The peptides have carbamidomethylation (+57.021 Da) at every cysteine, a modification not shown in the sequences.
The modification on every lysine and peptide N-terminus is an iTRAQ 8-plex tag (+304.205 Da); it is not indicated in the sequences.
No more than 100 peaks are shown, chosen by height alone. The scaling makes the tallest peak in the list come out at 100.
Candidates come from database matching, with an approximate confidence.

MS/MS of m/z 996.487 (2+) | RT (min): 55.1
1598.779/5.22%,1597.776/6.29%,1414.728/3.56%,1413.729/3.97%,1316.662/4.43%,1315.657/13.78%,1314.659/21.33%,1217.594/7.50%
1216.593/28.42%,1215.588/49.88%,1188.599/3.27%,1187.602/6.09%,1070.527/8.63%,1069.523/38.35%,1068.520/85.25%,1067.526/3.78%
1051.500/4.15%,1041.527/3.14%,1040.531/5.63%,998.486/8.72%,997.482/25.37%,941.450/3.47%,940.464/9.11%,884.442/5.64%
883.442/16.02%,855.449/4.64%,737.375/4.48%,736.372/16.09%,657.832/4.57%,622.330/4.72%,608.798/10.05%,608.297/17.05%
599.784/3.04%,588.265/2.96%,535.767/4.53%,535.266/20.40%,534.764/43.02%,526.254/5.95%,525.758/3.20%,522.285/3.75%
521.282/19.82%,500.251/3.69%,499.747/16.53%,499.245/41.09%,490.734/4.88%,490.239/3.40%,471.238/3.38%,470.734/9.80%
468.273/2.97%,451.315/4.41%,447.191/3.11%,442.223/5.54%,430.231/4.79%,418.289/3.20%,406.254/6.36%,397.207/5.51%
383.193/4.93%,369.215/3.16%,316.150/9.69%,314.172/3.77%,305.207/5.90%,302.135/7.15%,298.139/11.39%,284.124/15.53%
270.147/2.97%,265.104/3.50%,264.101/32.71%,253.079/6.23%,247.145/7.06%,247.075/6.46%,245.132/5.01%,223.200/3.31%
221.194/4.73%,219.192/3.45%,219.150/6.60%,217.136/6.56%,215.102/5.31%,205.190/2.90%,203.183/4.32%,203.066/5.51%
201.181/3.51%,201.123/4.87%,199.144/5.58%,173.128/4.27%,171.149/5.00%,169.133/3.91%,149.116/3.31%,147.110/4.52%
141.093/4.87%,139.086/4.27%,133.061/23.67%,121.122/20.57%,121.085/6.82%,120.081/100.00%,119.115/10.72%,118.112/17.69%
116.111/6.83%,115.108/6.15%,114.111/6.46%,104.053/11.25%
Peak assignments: 133.061 y(1) +N, 264.101 y(2) +M, 406.254 b(1) +T, 521.282 b(2) +D, 622.330 b(3) +T, 736.372 b(4) +N, 883.442 b(5) +F, 940.464 b(6) +G, 1068.520 b(8) +GA, 1215.588 b(9) +F, 1314.659 b(10) +V, 1413.729 b(11) +V, 247.075 y(2)-NH3, 447.191 y(4)-NH3, 1051.500 b(8)-NH3, 1597.776 b(13)-H2O, 855.449 a(5), 1040.531 a(8), 1187.602 a(9), 171.149 internal VV-CO, 173.128 internal SI-CO, 199.144 internal VV, 201.123 internal SI, 203.066 internal DS, 215.102 internal VD, 217.136 internal IM-CO, 219.150 internal FV-CO, 245.132 internal IM, 247.145 internal FV, 284.124 internal VDS-H2O, 298.139 internal DSI-H2O, 302.135 internal VDS, 316.150 internal DSI, 104.053 imm. M, 114.111 reporter, 115.108 reporter, 116.111 reporter, 118.112 reporter, 119.115 reporter, 121.122 reporter, 265.104 y(2) isotope, 522.285 b(2) isotope, 737.375 b(4) isotope, 884.442 b(5) isotope, 1041.527 a(8) isotope, 1069.523 b(8) isotope, 1070.527 b(8) 2nd isotope, 1188.599 a(9) isotope, 1216.593 b(9) isotope, 1217.594 b(9) 2nd isotope, 1315.657 b(10) isotope, 1316.662 b(10) 2nd isotope, 1414.728 b(11) isotope, 1598.779 b(13)-H2O isotope
Possible peptides: {"TDTNFGGAFVVDSIMN": "99%"}
PTMs: only the fixed ones
Chemical formula: C80[13C]7H134N21[15N]O29S
Matched intensity: 59%
Bond coverage: 12 of 15
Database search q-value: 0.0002
Protein: Peptidase M28 domain-containing protein (C7M84_012066, A0A423SZU1)
Position in protein: 192-207
Organism: Penaeus vannamei
Precursor neutral mass: 1990.959 Da
Specificity: one end was not made by the enzyme
Residues whose order the peaks leave open: G7-A8, D12-I14

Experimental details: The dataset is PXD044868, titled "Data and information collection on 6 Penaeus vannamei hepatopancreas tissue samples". organism=Penaeus vannamei. The sample: material: hepatopancreas; treatment: white spot syndrome virus infection; time: 12 h post infection. Proteolysis: trypsin. Tandem mass spectra were obtained on Q Exactive HF.